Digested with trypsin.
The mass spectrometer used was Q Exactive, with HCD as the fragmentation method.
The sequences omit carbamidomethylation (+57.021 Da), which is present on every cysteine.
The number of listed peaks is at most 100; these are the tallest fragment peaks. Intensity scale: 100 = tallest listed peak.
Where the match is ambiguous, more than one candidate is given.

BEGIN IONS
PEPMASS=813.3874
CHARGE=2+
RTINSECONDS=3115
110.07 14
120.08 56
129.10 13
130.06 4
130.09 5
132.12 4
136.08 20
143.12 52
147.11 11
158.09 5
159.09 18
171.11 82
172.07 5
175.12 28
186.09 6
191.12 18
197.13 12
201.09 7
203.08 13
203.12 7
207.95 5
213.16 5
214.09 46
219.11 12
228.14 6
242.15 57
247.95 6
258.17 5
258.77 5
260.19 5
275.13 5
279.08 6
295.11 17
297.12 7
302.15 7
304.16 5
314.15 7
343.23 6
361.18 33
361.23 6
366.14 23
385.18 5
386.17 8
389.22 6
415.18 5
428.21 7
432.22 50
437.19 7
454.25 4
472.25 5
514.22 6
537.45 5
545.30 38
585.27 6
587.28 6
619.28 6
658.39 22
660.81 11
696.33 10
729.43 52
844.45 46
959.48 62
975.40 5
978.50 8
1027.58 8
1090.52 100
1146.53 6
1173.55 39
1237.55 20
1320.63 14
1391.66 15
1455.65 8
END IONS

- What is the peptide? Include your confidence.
  AVAFM(ox)MDDALLAGER
Probability correct: 98%

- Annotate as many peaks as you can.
  120.08 imm(F); 143.12 a2; 158.09 y1-NH3; 171.11 b2; 175.12 y1; 191.12 int(AF-CO); 219.11 int(AF); 242.15 b3; 279.08 int(M(ox)M); 295.11 int(FM(ox)); 304.16 y2; 361.18 y3; 361.23 a4; 389.22 b4; 415.18 int(DDAL); 432.22 y4; 472.25 b5-CH4SO; 545.30 y5; 587.28 y11-CH4SO++; 619.28 y11++; 658.39 y6; 729.43 y7; 844.45 y8; 959.48 y9; 1090.52 y10; 1173.55 y11-CH4SO; 1237.55 y11; 1320.63 y12-CH4SO; 1391.66 y13-CH4SO; 1455.65 y13

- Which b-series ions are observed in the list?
  b2, b3 and b4.